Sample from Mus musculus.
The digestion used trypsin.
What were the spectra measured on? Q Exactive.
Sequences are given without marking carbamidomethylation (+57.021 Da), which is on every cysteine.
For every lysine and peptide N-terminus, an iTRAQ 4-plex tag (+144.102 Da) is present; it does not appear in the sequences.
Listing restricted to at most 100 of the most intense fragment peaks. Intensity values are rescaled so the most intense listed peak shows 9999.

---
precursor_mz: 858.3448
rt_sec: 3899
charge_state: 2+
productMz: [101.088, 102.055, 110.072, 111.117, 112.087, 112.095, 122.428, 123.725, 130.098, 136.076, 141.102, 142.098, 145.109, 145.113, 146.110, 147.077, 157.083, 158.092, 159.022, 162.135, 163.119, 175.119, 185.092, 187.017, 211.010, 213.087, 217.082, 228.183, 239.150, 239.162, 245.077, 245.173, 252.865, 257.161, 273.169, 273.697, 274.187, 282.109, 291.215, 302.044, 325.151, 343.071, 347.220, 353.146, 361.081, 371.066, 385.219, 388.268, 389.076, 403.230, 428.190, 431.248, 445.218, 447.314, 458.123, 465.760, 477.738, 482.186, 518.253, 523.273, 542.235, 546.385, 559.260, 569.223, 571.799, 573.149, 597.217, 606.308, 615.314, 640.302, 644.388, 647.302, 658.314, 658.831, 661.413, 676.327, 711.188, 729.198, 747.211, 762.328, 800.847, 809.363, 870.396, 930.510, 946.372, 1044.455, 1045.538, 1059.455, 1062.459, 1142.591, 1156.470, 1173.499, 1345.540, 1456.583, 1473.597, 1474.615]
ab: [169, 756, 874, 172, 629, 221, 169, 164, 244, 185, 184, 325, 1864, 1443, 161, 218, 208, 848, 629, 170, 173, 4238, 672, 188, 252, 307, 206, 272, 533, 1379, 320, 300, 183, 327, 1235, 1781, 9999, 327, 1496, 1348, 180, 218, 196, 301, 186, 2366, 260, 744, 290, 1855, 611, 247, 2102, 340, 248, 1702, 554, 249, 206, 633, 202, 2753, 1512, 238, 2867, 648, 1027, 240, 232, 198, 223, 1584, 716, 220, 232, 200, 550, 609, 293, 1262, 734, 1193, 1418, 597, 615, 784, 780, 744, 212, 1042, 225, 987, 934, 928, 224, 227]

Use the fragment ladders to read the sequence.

Since the precursor at m/z 858.3448 has charge 2+, its neutral mass is 1714.675 Da.

The y ladder begins at 19.018 (water plus a proton) and is read from the C-terminus:
y1 175.119: +156.101 = R
y2 274.187: +99.068 = V
y3 403.230: +129.043 = E
y4 518.253: +115.023 = D
y5 647.302: +129.049 = E
y6 762.328: +115.026 = D
From the last y ion up to MH+: 953.35 = a gap (residues unknown)

b series read N-terminus first; origin at a proton (1.007):
b1 273.169: +272.162 = Q with the terminal +144.10
b3 445.218: +172.049 = a gap consistent with D + G
b4 559.260: +114.042 = N

From b 559.260, y 762.328 and the neutral mass: 395.10 = a gap (residues unknown)

The steps fix Q<172.049>N<395.10>DEDEVR, where a mass stands for residues that they leave open.

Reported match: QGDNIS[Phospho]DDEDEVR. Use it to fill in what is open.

The gap of 172.049 is GD, calculated 172.048.
The gap of 395.10 is IS[Phospho]D, calculated 395.109.
The peptide's calculated mass is 1714.681 Da.

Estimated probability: 99%
Fragment annotation: 175.119 y1+, 274.187 y2+, 403.230 y3+, 518.253 y4+, 647.302 y5+, 762.328 y6+, 273.169 b1+, 445.218 b3+, 559.260 b4+, 158.092 y1-NH3+, 257.161 y2-NH3+, 385.219 y3-H2O+, 946.372 y8-H3PO4+, 1059.455 y9-H3PO4+, 1173.499 y10-H3PO4+, 1345.540 y12-H3PO4+, 428.190 b3-NH3+, 542.235 b4-NH3+, 245.173 a1+, 809.363 precursor-H3PO4++, 217.082 internal-DE-CO, 245.077 internal-DE, 102.055 Imm-E, 112.087 Imm-R-NH3, 145.109 intact tag, 146.110 intact tag M+1